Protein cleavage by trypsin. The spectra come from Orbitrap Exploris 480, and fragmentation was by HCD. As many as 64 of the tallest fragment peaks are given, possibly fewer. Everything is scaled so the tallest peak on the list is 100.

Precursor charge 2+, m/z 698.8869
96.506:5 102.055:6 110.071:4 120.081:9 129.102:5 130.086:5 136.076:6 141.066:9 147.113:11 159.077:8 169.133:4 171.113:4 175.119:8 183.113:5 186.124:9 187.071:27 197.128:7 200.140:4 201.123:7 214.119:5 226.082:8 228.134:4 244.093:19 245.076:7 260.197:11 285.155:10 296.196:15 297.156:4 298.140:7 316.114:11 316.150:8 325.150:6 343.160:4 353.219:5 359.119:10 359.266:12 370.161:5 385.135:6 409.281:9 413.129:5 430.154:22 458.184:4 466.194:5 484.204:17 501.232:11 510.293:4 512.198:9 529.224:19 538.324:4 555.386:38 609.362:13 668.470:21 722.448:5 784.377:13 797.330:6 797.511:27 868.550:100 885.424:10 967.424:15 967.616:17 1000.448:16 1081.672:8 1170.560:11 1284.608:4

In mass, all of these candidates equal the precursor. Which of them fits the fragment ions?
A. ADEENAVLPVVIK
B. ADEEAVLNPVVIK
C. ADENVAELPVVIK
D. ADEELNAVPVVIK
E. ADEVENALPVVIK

C, namely ADENVAELPVVIK. The b and y ions that match come to 8 for A, 7 for B, 12 for C, 7 for D and 8 for E.

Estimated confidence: 99%
Ion assignments: y1+ = 147.113, y2+ = 260.197, y3+ = 359.266, y5+ = 555.386, y6+ = 668.470, y7+ = 797.511, y8+ = 868.550, y9+ = 967.616, b2+ = 187.071, b3+ = 316.114, b4+ = 430.154, b5+ = 529.224, y1-H2O+ = 129.102, y1-NH3+ = 130.086, b4-NH3+ = 413.129, b5-NH3+ = 512.198, a2+ = 159.077, a5+ = 501.232, internal-PV-CO = 169.133, internal-VA = 171.113, internal-NV-CO = 186.124, internal-PV = 197.128, internal-NV = 214.119, internal-EN-H2O = 226.082, internal-EN = 244.093, internal-DE = 245.076, internal-PVV = 296.196, internal-ENV-H2O = 325.150, internal-ENV = 343.160, internal-DEN = 359.119, internal-LPVV = 409.281, imm(E) = 102.055
Likely also present: INGLDTPYWYR (2+, m/z 699.35): y1+ = 175.119, b2+ = 228.134, b3+ = 285.155, y5+ = 784.377, y6+ = 885.424, y7+ = 1000.448, y9+ = 1170.560, y10+ = 1284.608